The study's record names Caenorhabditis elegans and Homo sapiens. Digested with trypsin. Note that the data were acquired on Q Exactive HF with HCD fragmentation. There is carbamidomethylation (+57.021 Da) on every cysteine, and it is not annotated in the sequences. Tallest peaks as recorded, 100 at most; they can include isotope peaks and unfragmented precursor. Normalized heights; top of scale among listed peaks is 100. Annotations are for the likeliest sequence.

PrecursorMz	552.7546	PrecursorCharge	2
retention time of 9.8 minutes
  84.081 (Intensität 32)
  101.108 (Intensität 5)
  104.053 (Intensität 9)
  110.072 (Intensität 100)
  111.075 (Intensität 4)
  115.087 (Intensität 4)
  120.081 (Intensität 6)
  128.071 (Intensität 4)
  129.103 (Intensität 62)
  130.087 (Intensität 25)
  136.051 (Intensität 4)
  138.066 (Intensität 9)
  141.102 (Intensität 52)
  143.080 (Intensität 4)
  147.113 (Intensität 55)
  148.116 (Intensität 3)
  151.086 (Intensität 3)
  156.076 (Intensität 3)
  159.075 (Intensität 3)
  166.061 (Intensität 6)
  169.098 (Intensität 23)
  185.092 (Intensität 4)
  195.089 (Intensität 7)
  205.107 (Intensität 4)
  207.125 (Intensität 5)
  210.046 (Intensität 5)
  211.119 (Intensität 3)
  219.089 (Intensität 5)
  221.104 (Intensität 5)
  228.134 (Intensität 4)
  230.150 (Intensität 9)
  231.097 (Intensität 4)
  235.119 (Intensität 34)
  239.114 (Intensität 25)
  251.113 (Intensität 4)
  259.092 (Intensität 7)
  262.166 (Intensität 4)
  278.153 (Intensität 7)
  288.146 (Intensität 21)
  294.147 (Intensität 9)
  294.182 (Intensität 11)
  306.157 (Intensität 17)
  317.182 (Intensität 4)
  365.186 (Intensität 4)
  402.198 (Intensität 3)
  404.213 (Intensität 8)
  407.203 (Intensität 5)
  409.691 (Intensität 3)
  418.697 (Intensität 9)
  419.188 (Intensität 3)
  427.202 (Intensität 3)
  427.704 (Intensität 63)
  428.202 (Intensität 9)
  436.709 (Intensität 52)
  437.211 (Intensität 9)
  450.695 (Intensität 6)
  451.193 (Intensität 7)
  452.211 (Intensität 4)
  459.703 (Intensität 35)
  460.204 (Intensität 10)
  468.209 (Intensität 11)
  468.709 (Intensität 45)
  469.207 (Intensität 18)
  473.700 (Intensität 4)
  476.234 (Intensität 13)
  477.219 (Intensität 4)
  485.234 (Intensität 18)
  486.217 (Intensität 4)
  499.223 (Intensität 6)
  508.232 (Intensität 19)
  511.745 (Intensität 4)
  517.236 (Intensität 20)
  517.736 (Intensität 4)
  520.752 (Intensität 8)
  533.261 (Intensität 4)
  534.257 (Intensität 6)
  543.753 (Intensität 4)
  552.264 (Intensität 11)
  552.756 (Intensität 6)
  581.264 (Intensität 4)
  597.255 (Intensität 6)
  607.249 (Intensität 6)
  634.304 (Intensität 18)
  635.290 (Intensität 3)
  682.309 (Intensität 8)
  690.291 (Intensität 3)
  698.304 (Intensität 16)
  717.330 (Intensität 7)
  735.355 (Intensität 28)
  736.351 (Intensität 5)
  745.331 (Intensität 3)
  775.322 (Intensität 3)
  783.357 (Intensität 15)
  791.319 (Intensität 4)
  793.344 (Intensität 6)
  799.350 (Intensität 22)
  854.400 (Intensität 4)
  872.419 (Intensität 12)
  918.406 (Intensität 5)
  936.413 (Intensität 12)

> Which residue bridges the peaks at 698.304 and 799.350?
The distance between the peaks is 101.046, which fits the residue mass of threonine (T), 101.048.

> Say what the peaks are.
y1 +K at 147.113, y2 +M[Oxidation] at 294.147, y4 +SS at 468.209, y5 +E at 597.255, y6 +T at 698.304, y7 +T at 799.350, y8 +H at 936.413, y8²⁺ at 468.709, y9²⁺ +P at 517.236, b2 +AP at 169.098, b3 +H at 306.157, b4 +T at 407.203, y1-H2O at 129.103, y1-NH3 at 130.087, y2-CH4SO at 230.150, y3-CH4SO at 317.182, y4-CH4SO at 404.213, y5-CH4SO at 533.261, y6-CH4SO at 634.304, y7-CH4SO at 735.355, y8-H2O at 918.406, y8-CH4SO²⁺ at 436.709, y8-H2O²⁺ at 459.703, y9-CH4SO²⁺ at 485.234, y9-H2O²⁺ at 508.232, b2-H2O at 151.086, b3-H2O at 288.146, b8-H2O at 793.344, a2 at 141.102, precursor-CH4SO²⁺ at 520.752, precursor-H2O²⁺ at 543.753, precursor²⁺ at 552.756, internal PH-CO at 207.125, internal HT-CO at 211.119, internal HT-H2O at 221.104, internal TE at 231.097, internal PH at 235.119, internal HT at 239.114, internal PHTT at 437.211, internal HTTE at 469.207, K-NH3 immonium at 84.081, K immonium at 101.108, M immonium at 104.053, H immonium at 110.072, H immonium M+1 at 111.075, y1 M+1 at 148.116, y8-H2O²⁺ M+1 at 460.204, y9²⁺ M+1 at 517.736

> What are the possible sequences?
APHTTESSM[Oxidation]K
Estimated confidence: 99%

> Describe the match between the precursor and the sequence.
+2.6 ppm, based on a calculated m/z of 552.7531.